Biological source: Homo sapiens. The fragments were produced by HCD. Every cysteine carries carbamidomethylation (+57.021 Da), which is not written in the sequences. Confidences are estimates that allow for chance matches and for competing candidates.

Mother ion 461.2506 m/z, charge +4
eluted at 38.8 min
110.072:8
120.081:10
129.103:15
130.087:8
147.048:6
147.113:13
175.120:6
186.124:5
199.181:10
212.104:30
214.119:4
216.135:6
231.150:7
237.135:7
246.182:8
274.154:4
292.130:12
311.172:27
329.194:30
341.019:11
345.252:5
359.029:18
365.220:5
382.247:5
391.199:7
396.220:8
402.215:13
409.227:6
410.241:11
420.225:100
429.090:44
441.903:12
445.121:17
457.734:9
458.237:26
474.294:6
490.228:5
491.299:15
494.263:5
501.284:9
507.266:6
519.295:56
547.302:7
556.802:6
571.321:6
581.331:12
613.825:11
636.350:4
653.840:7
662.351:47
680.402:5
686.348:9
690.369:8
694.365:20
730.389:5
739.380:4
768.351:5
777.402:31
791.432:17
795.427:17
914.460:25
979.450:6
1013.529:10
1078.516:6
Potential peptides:
#1 KSGFVPNVVHSSEEVVK, probability 99%
Elemental formula: C82H132N22O26 | Theoretical neutral mass: 1840.9683 Da | Intensity explained: 63% | Cleavages seen: 13 of 16 | From protein: Ras-related protein Rab-39B (RAB39B, Q96DA2) | Protein positions: 190-206 | Neutral mass: 1840.973 Da
Peaks accounted for: 110.072: imm. H, 120.081: imm. F, 129.103: y1-H2O, 130.087: y1-NH3, 147.113: y1, 186.124: internal-NV-CO, 212.104: internal-PN, 214.119: internal-NV, 216.135: b2, 237.135: internal-VH, 246.182: y2, 292.130: internal-SGF, 311.172: internal-VPN, 345.252: y3, 391.199: internal-SGFV, 402.215: b4-H2O, 410.241: internal-VPNV, 420.225: b4, 441.903: y12(3+), 457.734: y8(2+), 474.294: y4, 491.299: a5, 501.284: b5-H2O, 507.266: y9(2+), 519.295: b5, 547.302: internal-PNVVH, 556.802: y10(2+), 613.825: y11(2+), 653.840: y12-NH3(2+), 662.351: y12(2+), 690.369: y6, 730.389: b7, 777.402: y7, 914.460: y8, 1013.529: y9